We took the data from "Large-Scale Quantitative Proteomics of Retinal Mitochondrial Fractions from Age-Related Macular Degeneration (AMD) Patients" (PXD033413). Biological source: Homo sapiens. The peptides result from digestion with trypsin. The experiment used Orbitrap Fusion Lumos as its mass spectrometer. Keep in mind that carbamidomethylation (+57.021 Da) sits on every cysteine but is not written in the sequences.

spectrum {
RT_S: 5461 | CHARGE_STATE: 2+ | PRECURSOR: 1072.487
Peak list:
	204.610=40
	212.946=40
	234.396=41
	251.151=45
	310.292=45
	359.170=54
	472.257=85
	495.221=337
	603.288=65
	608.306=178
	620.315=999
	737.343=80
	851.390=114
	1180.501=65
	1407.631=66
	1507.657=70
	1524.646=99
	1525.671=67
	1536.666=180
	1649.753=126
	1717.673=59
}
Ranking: {"(+27.99)-SELHIENLNMEADPGQYR": 0.20, "S(+27.99)ELHIENLNMEADPGQYR": 0.15, "anything else": 0.65}
Peaks accounted for for the first candidate: 251.151 = internal LH | 495.221 = b4 | 603.288 = y5-NH3 | 608.306 = b5 | 620.315 = y5 | 737.343 = b6 | 851.390 = b7 | 1180.501 = y10 | 1407.631 = y12 | 1507.657 = b13-NH3 | 1524.646 = b13 | 1536.666 = y13 | 1649.753 = y14